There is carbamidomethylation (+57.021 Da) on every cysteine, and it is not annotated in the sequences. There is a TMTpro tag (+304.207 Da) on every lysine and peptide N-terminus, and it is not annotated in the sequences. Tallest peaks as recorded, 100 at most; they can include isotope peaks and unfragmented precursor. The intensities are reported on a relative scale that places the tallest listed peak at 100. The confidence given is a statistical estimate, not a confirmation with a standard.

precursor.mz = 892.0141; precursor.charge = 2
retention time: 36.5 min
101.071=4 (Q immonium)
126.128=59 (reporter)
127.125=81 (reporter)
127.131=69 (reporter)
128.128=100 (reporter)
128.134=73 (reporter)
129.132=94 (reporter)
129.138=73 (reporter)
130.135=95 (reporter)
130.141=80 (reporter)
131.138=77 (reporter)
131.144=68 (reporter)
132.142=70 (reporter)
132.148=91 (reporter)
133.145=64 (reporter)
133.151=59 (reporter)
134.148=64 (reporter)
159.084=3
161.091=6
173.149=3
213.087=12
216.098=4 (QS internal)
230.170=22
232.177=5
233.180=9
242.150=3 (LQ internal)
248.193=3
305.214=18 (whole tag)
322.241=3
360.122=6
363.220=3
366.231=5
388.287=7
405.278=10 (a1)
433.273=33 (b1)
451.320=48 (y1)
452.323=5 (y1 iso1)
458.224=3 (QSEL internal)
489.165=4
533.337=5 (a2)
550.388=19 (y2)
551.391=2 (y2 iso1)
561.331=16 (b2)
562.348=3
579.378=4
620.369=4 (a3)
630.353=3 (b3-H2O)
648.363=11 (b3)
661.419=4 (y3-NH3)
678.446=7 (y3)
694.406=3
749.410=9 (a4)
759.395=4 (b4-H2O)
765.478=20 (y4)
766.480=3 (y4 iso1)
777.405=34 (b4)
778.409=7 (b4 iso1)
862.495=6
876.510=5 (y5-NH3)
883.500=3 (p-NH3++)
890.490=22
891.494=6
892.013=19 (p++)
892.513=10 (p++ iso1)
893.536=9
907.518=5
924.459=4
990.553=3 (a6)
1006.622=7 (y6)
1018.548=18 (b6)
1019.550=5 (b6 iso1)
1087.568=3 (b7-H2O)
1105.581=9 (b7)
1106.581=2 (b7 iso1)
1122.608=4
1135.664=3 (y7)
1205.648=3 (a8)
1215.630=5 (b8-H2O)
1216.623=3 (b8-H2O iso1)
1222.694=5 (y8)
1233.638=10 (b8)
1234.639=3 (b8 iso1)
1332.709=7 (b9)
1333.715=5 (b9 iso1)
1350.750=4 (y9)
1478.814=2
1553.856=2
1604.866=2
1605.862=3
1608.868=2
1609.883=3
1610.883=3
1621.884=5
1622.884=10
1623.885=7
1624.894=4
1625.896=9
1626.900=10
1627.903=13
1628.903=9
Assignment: QQSELQSQVK
Match confidence: 99%
Competing matches: none in contention
Molecular formula: C64[13C]14H133N17[15N]4O25; Bond coverage: 8 of 9; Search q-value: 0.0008; Protein: Isoform 2 of Nebulette (NEBL, O76041-2); Residues: 76-85; Organism: Homo sapiens; Precursor neutral mass: 1782.014 Da

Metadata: The origin of the sample is Homo sapiens. Experimental condition: strain: PC3; fraction: 7. Enzymatic digestion was performed using trypsin. Instrument: Q Exactive, HCD.